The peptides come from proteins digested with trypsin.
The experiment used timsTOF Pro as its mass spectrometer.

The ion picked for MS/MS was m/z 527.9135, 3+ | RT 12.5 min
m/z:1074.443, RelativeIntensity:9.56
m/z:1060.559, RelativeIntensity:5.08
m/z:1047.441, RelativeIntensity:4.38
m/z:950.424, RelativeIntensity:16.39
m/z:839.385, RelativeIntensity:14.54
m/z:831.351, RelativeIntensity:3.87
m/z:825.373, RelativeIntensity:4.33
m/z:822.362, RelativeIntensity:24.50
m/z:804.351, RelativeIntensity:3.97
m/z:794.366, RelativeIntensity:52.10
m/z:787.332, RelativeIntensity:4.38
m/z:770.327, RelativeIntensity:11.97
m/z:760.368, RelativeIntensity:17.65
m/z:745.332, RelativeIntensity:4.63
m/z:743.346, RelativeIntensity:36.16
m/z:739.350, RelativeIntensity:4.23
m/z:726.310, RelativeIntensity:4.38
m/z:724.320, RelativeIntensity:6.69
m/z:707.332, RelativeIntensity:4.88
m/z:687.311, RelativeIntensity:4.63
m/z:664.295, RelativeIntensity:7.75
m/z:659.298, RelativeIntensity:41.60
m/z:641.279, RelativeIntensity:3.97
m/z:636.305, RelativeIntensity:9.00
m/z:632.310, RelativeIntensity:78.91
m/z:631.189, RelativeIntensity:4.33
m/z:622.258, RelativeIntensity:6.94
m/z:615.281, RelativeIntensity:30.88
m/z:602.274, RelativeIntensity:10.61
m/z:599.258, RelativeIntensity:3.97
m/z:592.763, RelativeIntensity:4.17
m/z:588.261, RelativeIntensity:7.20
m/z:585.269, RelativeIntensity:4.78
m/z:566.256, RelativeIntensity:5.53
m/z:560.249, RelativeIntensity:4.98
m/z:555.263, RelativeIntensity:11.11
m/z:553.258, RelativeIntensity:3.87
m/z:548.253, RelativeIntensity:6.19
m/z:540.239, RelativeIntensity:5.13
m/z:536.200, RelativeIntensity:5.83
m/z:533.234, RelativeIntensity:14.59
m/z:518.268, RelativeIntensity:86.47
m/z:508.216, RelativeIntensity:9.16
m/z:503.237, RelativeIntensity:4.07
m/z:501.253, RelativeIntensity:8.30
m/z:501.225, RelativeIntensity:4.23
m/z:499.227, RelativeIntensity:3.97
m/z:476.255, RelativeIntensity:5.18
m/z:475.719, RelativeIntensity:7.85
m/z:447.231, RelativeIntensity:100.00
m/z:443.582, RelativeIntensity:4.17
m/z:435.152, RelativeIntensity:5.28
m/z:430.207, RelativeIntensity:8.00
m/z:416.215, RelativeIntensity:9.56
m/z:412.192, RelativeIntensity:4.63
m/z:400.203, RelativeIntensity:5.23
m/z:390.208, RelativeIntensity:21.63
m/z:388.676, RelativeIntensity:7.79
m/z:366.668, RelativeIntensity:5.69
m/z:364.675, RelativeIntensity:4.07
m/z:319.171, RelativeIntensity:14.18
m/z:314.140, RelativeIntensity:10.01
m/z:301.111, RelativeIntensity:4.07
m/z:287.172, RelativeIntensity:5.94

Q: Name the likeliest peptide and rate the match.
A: TGKEADGYQNAGASGR (0.99)

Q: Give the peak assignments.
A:
ion	m/z
b3	287.172
y3	319.171
y4	390.208
b4	416.215
y5-NH3	430.207
y5	447.231
b9²⁺	475.719
y6	518.268
b6	602.274
y7-NH3	615.281
y7	632.310
b7	659.298
y8-NH3	743.346
y8	760.368
a8	794.366
b8-H2O	804.351
b8	822.362
b9	950.424
b10-NH3	1047.441

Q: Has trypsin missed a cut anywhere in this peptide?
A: missed=1; after K3.

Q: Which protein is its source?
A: Vitamin B12 receptor (CCNA_01826, A0A0H3C7I0), residues 221 to 236.

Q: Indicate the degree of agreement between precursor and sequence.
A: The error is +0.5 ppm relative to the theoretical m/z of 527.9132.